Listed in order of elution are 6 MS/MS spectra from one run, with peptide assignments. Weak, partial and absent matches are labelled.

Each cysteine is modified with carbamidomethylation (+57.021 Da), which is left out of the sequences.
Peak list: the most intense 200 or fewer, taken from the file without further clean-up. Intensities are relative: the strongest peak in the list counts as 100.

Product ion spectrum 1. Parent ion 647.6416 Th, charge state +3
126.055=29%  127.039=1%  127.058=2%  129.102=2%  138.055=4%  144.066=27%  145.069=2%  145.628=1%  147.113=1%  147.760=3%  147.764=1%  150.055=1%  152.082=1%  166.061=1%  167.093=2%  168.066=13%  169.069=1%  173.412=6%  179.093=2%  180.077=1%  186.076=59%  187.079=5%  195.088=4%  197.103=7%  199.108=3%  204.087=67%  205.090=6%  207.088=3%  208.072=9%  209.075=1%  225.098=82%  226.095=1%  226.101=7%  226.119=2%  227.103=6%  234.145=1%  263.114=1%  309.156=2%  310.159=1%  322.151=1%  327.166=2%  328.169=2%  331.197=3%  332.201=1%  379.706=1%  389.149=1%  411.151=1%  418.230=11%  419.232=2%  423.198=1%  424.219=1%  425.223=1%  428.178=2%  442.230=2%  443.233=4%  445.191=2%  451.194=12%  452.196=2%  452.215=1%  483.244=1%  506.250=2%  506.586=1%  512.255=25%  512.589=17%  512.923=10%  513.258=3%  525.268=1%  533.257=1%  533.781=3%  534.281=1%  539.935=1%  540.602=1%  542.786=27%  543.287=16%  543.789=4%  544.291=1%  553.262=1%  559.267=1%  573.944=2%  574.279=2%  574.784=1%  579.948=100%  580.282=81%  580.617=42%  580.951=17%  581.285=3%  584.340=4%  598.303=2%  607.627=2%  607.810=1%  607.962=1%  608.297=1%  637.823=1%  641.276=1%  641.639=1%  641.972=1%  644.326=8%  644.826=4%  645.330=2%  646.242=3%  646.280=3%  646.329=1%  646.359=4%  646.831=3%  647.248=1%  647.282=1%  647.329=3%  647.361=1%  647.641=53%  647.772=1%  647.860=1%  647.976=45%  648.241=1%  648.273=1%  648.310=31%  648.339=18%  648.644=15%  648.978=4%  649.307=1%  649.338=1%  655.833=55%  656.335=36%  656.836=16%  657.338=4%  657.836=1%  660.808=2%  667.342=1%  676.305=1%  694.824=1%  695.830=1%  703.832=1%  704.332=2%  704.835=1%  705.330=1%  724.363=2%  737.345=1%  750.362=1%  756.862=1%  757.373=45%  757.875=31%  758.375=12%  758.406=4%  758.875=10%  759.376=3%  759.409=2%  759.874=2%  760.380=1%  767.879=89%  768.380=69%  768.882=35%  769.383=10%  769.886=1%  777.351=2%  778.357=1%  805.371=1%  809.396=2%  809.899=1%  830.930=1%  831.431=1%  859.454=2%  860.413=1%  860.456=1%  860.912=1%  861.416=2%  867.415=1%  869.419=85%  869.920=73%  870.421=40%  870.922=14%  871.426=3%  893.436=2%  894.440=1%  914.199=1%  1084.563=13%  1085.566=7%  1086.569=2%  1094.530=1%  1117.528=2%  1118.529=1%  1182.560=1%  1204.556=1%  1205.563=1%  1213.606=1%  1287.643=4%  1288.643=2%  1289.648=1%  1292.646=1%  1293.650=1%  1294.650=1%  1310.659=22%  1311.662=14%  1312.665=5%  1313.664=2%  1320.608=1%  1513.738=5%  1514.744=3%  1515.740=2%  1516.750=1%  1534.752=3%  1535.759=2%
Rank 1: no confident match

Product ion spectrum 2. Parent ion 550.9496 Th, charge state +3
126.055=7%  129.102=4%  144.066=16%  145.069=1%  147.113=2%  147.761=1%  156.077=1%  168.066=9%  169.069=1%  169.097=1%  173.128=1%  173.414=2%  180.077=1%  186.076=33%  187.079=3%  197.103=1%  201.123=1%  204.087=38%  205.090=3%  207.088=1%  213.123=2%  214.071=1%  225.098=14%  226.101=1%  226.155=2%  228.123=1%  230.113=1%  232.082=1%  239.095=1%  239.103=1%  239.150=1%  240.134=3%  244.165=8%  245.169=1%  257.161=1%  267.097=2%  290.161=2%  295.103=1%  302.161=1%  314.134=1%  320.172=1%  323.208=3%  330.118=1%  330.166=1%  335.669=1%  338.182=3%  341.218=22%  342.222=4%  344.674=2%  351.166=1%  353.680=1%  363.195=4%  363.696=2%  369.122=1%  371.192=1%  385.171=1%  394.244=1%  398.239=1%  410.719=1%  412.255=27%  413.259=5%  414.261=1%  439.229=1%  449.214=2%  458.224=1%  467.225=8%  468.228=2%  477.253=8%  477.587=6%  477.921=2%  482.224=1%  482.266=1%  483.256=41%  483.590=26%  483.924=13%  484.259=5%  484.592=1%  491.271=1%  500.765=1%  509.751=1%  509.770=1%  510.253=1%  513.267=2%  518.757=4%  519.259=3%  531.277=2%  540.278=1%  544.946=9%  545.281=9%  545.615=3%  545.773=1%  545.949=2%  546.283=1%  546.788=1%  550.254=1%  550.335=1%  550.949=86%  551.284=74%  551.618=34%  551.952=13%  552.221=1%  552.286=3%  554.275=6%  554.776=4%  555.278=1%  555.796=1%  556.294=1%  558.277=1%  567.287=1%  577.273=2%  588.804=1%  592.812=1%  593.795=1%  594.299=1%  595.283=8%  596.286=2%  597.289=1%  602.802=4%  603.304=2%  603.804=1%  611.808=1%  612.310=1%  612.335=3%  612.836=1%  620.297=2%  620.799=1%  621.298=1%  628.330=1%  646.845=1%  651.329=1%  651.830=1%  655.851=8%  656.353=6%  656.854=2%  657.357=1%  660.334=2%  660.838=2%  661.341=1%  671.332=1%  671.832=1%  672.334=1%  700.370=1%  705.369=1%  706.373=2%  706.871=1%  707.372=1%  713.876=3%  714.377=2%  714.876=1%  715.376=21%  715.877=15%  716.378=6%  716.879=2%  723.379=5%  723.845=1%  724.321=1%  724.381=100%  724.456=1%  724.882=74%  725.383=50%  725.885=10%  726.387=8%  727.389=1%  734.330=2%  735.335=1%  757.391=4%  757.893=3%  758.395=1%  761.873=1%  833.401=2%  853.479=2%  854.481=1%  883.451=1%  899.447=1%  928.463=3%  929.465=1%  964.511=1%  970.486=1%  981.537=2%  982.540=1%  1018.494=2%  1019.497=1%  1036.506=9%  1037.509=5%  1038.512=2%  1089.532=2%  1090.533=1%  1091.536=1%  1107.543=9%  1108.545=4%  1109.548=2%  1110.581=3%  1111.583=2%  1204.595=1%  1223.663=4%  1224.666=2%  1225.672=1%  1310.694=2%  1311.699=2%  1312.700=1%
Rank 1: HSLEQKPT[+203.0794]DAPPK
Estimated confidence: 0.85
Formula: C71H115N19O26
Theoretical neutral mass: 1649.8261 Da
Bond coverage: 11 of 12
Protein's organism: Homo sapiens
Residues whose order the peaks leave open: T8-D9
Identified fragments:
y1-H2O 129.102
y1 147.113
a2 197.103
b2-H2O 207.088
b2 225.098
b2 iso1 226.101
y2-H2O 226.155
y2 244.165
y2 iso1 245.169
b3-H2O 320.172
y3-H2O 323.208
internal-SLE 330.166
b3 338.182
y3 341.218
y3 iso1 342.222
b6-NH3++ 353.680
internal-LEQ 371.192
y4-H2O 394.244
b7++ 410.719
y4 412.255
y4 iso1 413.259
y4 iso2 414.261
a4 439.229
b4-H2O 449.214
internal-SLEQ 458.224
b4 467.225
b4 iso1 468.228
internal-EQKP 483.256
internal-EQKP iso1 484.259
prec-H2O+++ 544.946
prec-H2O+++ iso1 545.281
prec-H2O+++ iso2 545.615
prec-H2O+++ iso3 545.949
prec+++ 550.949
prec+++ iso1 551.284
prec+++ iso2 551.618
prec+++ iso3 551.952
b8-NH3++ 554.275
b8-NH3++ iso1 554.776
b8-NH3++ iso2 555.278
a5 567.287
b5-H2O 577.273
y9++ 592.812
b5 595.283
b5 iso1 596.286
b5 iso2 597.289
b9++ 620.297
b9++ iso1 620.799
b9++ iso2 621.298
b6-H2O 705.369
y11++ 713.876
y11++ iso1 714.377
y11++ iso2 714.876
b6 723.379
y12++ 757.391
y12++ iso1 757.893
y12++ iso2 758.395
y7 928.463
y7 iso1 929.465

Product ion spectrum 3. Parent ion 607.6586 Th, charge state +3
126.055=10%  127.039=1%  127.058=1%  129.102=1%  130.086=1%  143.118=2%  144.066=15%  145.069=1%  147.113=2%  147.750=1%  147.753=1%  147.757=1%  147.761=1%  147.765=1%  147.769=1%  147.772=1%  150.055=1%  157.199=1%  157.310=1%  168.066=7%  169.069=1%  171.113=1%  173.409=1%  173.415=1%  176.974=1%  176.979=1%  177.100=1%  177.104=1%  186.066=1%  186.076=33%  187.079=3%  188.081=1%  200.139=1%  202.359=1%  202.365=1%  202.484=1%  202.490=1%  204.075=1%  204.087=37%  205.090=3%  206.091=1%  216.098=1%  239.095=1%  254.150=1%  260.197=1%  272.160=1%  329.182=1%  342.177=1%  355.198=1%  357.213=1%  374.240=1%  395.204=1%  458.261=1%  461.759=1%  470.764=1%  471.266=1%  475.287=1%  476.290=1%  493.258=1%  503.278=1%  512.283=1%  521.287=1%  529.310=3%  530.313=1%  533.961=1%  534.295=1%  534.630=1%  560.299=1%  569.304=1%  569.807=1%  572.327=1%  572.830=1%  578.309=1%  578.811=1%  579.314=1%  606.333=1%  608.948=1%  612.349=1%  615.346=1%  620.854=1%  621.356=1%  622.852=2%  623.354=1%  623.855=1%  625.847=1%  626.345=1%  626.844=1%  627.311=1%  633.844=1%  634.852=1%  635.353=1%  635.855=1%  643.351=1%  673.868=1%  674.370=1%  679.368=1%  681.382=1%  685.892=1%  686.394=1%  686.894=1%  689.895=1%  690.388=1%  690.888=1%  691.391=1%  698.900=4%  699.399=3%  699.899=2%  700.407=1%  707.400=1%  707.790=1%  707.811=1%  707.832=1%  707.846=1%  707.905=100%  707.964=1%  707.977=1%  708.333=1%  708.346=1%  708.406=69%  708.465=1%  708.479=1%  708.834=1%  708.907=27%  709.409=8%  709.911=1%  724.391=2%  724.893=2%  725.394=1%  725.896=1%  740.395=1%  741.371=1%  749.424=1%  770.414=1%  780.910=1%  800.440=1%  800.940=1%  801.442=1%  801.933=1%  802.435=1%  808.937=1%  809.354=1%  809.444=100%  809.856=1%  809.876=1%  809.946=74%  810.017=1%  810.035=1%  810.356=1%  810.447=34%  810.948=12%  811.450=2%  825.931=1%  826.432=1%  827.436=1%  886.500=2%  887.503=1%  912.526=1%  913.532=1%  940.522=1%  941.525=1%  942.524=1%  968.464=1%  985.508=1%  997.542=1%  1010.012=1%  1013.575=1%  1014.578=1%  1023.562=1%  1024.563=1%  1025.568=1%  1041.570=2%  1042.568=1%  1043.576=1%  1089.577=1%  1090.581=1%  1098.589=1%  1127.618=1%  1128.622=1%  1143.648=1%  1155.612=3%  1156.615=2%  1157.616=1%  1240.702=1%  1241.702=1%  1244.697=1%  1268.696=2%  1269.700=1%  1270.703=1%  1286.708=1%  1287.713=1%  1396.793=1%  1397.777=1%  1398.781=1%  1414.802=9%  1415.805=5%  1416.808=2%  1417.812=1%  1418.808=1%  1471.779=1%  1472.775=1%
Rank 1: GLTTRPGSGLT[+203.0794]N[+203.0794]IK
Estimated confidence: 0.25
Other contenders: GLT[+203.0794]T[+203.0794]RPGSGLTNIK, 0.05
The peaks do not settle the modification site.
Identified fragments (top candidate):
y1-H2O 129.102
y1-NH3 130.086
a2 143.118
y1 147.113
b2 171.113
b3-H2O 254.150
y2 260.197
b3 272.160
b4-H2O 355.198
b10-H2O++ 461.759
b10++ 470.764
b10++ iso1 471.266
b5-NH3 512.283
b5 529.310
b5 iso1 530.313
y3-NH3 560.299
b8 770.414
y12++ 825.931
y12++ iso1 826.432
b9 827.436
a10 912.526
a10 iso1 913.532
b10 940.522
b10 iso1 941.525
b10 iso2 942.524

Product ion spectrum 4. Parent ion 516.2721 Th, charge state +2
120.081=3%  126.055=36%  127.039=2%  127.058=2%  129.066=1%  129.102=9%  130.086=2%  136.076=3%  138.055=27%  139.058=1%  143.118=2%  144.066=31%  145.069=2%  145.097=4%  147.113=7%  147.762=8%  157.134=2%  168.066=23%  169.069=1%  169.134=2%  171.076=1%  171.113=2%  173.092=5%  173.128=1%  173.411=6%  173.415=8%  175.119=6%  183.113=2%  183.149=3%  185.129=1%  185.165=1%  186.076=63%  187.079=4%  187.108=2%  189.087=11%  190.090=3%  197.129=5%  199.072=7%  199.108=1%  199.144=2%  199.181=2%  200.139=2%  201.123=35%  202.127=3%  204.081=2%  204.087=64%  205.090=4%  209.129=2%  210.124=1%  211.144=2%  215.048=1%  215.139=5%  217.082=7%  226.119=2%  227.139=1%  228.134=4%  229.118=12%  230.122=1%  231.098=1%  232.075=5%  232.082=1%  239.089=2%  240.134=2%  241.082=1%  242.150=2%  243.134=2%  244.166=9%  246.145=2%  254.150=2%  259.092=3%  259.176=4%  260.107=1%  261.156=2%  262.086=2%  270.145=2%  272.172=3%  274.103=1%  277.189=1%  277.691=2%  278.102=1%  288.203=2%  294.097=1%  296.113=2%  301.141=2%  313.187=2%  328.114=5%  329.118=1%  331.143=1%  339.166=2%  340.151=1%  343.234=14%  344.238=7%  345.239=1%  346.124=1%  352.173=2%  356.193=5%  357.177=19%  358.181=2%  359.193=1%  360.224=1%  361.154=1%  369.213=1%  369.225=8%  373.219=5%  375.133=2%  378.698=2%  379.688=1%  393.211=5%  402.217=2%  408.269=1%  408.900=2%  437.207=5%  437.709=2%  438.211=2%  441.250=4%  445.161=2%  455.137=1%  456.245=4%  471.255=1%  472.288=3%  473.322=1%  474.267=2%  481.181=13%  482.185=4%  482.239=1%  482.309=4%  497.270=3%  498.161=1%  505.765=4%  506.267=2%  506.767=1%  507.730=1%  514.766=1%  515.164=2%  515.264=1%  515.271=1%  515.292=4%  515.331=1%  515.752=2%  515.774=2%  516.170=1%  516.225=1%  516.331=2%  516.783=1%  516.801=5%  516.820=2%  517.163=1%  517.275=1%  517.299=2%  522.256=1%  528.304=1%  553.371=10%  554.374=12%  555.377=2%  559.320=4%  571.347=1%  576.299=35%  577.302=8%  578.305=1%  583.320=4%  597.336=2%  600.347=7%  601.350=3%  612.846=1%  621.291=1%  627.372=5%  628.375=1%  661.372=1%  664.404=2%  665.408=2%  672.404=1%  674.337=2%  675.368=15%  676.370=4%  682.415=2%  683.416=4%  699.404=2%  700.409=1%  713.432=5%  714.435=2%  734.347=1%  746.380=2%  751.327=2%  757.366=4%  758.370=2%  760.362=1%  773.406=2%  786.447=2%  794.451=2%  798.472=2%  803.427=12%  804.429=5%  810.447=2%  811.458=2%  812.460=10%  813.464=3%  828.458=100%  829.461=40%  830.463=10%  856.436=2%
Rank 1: no peptide assigned

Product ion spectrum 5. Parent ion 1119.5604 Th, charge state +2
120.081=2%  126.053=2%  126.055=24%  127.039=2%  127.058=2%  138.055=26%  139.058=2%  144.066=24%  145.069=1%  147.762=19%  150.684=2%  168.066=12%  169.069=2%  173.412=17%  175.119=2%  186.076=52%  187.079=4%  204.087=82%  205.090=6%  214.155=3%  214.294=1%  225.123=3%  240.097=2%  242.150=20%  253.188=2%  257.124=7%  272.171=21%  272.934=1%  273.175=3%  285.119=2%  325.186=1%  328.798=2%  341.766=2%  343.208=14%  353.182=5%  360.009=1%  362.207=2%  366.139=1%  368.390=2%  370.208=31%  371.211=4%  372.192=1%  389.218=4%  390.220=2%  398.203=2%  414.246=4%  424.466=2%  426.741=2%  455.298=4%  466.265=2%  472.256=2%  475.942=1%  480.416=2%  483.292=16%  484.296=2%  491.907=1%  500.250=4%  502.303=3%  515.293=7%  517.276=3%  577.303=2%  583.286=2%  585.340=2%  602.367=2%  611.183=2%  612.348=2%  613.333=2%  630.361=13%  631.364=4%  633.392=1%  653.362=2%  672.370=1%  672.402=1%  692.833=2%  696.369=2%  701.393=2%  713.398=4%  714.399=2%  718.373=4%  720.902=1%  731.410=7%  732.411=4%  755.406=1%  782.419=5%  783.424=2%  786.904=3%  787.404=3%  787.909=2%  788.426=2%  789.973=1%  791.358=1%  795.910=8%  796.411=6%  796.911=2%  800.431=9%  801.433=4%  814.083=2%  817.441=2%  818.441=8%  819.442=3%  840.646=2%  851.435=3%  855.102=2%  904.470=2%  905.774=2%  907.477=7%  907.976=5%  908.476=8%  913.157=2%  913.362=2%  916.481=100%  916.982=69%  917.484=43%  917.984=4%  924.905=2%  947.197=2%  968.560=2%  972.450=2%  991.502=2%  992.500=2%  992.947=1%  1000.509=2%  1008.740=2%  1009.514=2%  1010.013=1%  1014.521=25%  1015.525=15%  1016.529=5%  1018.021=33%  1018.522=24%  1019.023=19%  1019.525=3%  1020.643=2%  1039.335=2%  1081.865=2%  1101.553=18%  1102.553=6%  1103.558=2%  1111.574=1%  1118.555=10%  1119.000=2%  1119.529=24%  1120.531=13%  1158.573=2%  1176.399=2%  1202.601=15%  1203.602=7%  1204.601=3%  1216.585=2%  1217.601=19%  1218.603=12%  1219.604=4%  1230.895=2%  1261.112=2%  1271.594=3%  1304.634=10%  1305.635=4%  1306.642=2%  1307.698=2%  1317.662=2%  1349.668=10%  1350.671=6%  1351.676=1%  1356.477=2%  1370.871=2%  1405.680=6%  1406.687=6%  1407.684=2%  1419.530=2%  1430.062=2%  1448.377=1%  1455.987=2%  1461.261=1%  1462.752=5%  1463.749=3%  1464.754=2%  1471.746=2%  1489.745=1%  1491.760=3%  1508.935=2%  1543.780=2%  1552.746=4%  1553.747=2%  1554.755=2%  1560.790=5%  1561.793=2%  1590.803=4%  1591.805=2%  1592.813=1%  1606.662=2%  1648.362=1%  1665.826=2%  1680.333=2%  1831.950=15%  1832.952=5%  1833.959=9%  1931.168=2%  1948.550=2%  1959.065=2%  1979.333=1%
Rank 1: IQQLFTS[+203.0794]PES[+203.0794]SVTAAPR
Estimated confidence: 0.20
Other contenders: IQQLFTS[+203.0794]PESS[+203.0794]VTAAPR, 0.15; IQQLFT[+203.0794]SPES[+203.0794]SVTAAPR, 0.15; IQQLFT[+203.0794]S[+203.0794]PESSVTAAPR, 0.15
The peaks do not settle the modification site.
Identified fragments (top candidate):
immonium F 120.081
y1 175.119
a2 214.155
b2-NH3 225.123
b2 242.150
y2 272.171
y2 iso1 273.175
y3 343.208
b3-NH3 353.182
internal-LFT 362.207
b3 370.208
b3 iso1 371.211
internal-QLF 389.218
internal-QLF iso1 390.220
y4 414.246
a4 455.298
b4-NH3 466.265
b4 483.292
b4 iso1 484.296
y5 515.293
internal-QQLF 517.276
a5 602.367
b5-H2O 612.348
b5-NH3 613.333
b5 630.361
b5 iso1 631.364
y7 701.393
b6-H2O 713.398
b6-H2O iso1 714.399
b6 731.410
b6 iso1 732.411
y8 991.502
y8 iso1 992.500
b8-NH3 1101.553
b8-NH3 iso1 1102.553
b8-NH3 iso2 1103.558
y10 1217.601
y10 iso1 1218.603
y10 iso2 1219.604

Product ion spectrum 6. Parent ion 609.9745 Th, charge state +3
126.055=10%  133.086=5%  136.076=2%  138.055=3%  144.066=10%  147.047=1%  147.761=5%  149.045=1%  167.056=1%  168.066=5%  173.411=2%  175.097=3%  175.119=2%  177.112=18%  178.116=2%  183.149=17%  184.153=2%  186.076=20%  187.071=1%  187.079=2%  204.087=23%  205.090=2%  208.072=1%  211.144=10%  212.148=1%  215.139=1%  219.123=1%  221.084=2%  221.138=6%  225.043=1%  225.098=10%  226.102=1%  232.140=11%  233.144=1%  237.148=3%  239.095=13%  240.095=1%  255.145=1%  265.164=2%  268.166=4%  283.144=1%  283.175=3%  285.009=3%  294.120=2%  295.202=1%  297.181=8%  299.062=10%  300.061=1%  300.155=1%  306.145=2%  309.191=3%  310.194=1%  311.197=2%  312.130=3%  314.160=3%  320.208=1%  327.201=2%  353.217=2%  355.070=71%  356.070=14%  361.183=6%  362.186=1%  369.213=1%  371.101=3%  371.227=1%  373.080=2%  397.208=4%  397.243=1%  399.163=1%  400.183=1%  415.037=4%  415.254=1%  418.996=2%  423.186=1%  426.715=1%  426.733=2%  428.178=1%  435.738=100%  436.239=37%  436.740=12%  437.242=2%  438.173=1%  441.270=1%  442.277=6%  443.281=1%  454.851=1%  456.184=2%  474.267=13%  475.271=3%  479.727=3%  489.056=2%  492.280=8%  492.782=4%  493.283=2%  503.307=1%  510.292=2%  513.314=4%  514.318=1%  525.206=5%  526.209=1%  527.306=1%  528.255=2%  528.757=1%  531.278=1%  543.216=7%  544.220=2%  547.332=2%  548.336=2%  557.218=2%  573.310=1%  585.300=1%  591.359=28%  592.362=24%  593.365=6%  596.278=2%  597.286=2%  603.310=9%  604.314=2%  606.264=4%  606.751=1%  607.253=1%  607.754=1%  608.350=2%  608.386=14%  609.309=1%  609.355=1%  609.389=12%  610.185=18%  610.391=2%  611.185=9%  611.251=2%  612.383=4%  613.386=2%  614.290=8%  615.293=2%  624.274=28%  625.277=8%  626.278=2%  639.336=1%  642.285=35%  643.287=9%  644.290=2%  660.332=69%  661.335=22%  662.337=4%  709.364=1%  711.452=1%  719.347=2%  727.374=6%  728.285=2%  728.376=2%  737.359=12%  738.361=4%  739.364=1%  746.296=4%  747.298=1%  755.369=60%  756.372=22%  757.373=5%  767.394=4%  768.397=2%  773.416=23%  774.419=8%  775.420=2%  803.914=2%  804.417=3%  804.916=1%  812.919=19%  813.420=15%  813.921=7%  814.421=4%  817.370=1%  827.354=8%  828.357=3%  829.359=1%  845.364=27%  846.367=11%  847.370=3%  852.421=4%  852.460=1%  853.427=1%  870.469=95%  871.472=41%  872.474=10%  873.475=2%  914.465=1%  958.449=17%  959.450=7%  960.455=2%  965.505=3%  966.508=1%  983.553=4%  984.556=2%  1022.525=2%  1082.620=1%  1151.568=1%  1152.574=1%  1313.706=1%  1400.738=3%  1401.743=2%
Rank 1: SHSSGS[+203.0794]VLPLGELEGR
Estimated confidence: 0.80
Other contenders: SHSS[+203.0794]GSVLPLGELEGR, 0.05
The peaks do not settle the modification site.
Protein's organism: Homo sapiens
Identified fragments (top candidate):
y1 175.119
internal-LP-CO 183.149
internal-LP-CO iso1 184.153
internal-GE 187.071
internal-LP 211.144
internal-LP iso1 212.148
b2 225.098
b2 iso1 226.102
y2 232.140
y2 iso1 233.144
internal-PLG 268.166
b3-H2O 294.120
internal-LGE 300.155
b3 312.130
y3 361.183
y3 iso1 362.186
internal-PLGE 397.208
b4 399.163
b7++ 423.186
y8-H2O++ 426.733
y8++ 435.738
y8++ iso1 436.239
y8++ iso2 436.740
y8++ iso3 437.242
b5-H2O 438.173
b5 456.184
y4 474.267
y4 iso1 475.271
b8++ 479.727
y9++ 492.280
y9++ iso1 492.782
y9++ iso2 493.283
internal-PLGEL 510.292
b9++ 528.255
b9++ iso1 528.757
y5-H2O 585.300
y5 603.310
y5 iso1 604.314
internal-PLGELE 639.336
y6 660.332
y6 iso1 661.335
y6 iso2 662.337
b6-H2O 728.285
b6 746.296
b6 iso1 747.298
y7 773.416
y7 iso1 774.419
y7 iso2 775.420
a7 817.370
b7-H2O 827.354
b7-H2O iso1 828.357
b7-H2O iso2 829.359
b7 845.364
b7 iso1 846.367
b7 iso2 847.370
y8-H2O 852.460
y8 870.469
y8 iso1 871.472
y8 iso2 872.474
y8 iso3 873.475
b8 958.449
b8 iso1 959.450
b8 iso2 960.455
y9 983.553
y9 iso1 984.556
y10 1082.620

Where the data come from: Sample organism: Homo sapiens. Proteins were subjected to digestion with trypsin. Instrument: Orbitrap Fusion; fragmentation: HCD.